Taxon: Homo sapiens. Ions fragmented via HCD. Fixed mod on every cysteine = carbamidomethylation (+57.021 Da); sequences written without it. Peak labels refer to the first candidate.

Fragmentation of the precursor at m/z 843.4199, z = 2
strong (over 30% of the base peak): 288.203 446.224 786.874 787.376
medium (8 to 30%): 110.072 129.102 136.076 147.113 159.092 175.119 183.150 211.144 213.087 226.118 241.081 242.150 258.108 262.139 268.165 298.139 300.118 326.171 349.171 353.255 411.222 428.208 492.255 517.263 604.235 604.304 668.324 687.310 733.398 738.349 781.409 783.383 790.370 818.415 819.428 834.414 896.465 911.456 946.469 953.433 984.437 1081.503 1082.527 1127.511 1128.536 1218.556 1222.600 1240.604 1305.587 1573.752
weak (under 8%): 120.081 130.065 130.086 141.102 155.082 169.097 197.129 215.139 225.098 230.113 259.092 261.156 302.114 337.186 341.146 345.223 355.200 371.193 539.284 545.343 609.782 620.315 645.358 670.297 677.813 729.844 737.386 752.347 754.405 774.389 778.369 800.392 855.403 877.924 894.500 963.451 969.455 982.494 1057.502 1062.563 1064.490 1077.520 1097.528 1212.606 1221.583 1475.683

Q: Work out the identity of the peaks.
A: 147.113 y1, 262.139 y2, 349.171 y3, 446.224 y4, 517.263 y5, 604.304 y6, 790.370 y7, 953.433 y8, 1081.503 y9, 1218.556 y10, 609.782 y10++, 1305.587 y11, 1475.683 y13, 738.349 y13++, 786.874 y14++, 211.144 b2, 268.165 b3, 733.398 b7, 896.465 b8, 1082.527 b9, 1240.604 b11, 129.102 y1-H2O, 130.086 y1-NH3, 428.208 y4-H2O, 729.844 y13-NH3++, 778.369 y14-NH3++, 1222.600 b11-H2O, 183.150 a2, 1212.606 a11, 834.414 prec-H2O++, 141.102 int(AP-CO), 155.082 int(PG), 169.097 int(AP), 225.098 int(SH), 300.118 int(PSD), 355.200 int(PGLS), 492.255 int(PGLSH), 620.315 int(PGLSHQ), 110.072 imm(H), 136.076 imm(Y), 159.092 imm(W), 787.376 y14++ iso1

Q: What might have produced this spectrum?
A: LPGLSHQYWSAPSDK
Est. probability: 0.99